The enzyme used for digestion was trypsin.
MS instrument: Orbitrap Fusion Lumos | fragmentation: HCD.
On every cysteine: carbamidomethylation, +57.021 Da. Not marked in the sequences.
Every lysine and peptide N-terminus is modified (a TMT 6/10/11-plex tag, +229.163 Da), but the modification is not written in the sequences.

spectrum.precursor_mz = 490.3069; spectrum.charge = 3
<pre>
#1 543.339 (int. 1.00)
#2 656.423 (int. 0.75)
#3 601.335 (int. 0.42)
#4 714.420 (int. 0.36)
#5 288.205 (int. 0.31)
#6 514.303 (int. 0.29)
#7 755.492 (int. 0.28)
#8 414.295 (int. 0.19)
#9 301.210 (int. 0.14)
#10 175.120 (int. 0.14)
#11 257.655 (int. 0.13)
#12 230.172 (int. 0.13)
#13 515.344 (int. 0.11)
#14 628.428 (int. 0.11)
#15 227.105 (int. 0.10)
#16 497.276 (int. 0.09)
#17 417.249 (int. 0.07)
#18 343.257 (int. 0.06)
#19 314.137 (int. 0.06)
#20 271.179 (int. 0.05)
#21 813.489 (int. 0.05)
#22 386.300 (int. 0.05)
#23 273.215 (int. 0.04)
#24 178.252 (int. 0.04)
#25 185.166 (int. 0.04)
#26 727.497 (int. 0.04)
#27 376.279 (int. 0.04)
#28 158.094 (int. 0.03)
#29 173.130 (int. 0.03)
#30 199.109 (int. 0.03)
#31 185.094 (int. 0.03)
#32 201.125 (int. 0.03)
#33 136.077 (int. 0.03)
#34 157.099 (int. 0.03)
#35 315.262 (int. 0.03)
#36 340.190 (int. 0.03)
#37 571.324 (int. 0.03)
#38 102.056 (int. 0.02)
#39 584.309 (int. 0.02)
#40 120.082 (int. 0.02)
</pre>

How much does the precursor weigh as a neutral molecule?
Result 1467.899 Da; calc: (m/z − 1.00728) × 3.

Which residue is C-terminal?
R (arginine).

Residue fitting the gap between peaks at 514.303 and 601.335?
The separation is 87.032, consistent with serine (S) at residue mass 87.032.

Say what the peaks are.
102.056 imm(E)
157.099 int(SP-CO)
158.094 y1-NH3
173.130 int(IS-CO)
175.120 y1
185.094 int(SP)
199.109 int(PE-CO)
201.125 int(IS)
227.105 int(PE)
230.172 whole tag
257.655 y4(2+)
271.179 y2-NH3
273.215 a1
288.205 y2
301.210 b1
314.137 int(SPE)
340.190 int(PEI)
386.300 a2
414.295 b2
417.249 y3
497.276 y4-NH3
514.303 y4
515.344 a3
543.339 b3
584.309 y5-NH3
601.335 y5
628.428 a4
656.423 b4
714.420 y6
727.497 a5
755.492 b5
813.489 y7

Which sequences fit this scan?
AIELVISPEIR
Probability correct: 0.99

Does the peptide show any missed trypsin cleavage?
Count: 0.

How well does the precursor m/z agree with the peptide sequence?
With a calculated m/z of 490.3027, the error comes to +8.5 ppm.